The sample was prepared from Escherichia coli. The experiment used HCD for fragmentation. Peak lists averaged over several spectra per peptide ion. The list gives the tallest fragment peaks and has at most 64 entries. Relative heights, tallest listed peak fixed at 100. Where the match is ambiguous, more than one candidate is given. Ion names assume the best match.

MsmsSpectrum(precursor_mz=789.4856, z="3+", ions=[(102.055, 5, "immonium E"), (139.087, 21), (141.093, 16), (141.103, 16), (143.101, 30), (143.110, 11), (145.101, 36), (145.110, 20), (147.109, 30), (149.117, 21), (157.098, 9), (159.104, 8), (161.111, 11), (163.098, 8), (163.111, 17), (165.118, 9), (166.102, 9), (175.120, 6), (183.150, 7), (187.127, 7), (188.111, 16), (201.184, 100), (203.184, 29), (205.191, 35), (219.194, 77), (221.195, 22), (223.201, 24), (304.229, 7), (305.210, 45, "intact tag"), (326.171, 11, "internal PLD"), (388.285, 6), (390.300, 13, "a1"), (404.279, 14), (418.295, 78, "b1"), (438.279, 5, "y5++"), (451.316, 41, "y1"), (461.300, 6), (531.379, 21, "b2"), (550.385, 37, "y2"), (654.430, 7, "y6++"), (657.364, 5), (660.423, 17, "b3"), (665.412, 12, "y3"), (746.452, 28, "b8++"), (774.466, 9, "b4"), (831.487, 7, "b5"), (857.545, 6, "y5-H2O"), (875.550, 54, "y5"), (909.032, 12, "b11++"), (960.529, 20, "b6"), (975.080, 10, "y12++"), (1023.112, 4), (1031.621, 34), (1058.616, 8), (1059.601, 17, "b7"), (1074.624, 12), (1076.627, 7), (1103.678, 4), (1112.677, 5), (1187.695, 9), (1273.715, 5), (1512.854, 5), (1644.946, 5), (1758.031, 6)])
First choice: [iTRAQ8plex]-ILENGEVK[iTRAQ8plex]PLDVK[iTRAQ8plex] [0.99]
Modified residues: an iTRAQ 8-plex tag on the N-terminus, an iTRAQ 8-plex tag on K8 and an iTRAQ 8-plex tag on K13; Formula: C86[13C]21H184N25[15N]3O30; Theoretical neutral mass: 2365.4349 Da; Intensity explained: 38%; Backbone bonds with an ion: 11 of 12